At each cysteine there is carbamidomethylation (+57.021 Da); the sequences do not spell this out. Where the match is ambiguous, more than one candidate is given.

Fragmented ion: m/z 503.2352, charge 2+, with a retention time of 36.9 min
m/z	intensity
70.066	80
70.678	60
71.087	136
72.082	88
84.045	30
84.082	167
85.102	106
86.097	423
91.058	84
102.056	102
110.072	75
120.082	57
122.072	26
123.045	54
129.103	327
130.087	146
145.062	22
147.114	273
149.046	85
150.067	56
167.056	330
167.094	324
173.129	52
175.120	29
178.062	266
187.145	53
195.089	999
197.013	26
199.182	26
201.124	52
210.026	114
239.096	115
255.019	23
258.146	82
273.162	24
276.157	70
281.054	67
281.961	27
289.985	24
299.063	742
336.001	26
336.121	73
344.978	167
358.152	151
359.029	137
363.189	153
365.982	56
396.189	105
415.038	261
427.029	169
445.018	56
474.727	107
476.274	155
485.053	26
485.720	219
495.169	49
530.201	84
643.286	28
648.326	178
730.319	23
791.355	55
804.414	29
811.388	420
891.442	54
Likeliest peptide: GHYGDISEK [99%]
Modified residues: none | Calculated monoisotopic mass: 1004.4563 Da | Error: -0.5 ppm | Backbone bonds with an ion: 7 of 8 | Measured neutral mass: 1004.456 Da
Ions assigned:
70.066	80	none
70.678	60	none
71.087	136	none
72.082	88	none
84.045	30	imm. E-H2O
84.082	167	imm. K-NH3
85.102	106	none
86.097	423	imm. L/I
91.058	84	none
102.056	102	imm. E
110.072	75	imm. H
120.082	57	none
122.072	26	none
123.045	54	none
129.103	327	y1-H2O
130.087	146	y1-NH3
145.062	22	none
147.114	273	y1
149.046	85	none
150.067	56	none
167.056	330	none
167.094	324	a2
173.129	52	internal-IS-CO
175.120	29	none
178.062	266	none
187.145	53	none
195.089	999	b2
197.013	26	none
199.182	26	none
201.124	52	internal-IS
210.026	114	none
239.096	115	none
255.019	23	none
258.146	82	y2-H2O
273.162	24	none
276.157	70	y2
281.054	67	none
281.961	27	none
289.985	24	none
299.063	742	none
336.001	26	none
336.121	73	internal-YGD
344.978	167	none
358.152	151	b3
359.029	137	none
363.189	153	y3
365.982	56	none
396.189	105	none
415.038	261	none
427.029	169	none
445.018	56	none
474.727	107	y8(2+)
476.274	155	y4
485.053	26	none
485.720	219	none
495.169	49	none
530.201	84	b5
643.286	28	b6
648.326	178	y6
730.319	23	b7
791.355	55	none
804.414	29	none
811.388	420	y7
891.442	54	none

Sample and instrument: Proteolysis: trypsin. Recorded on Q Exactive.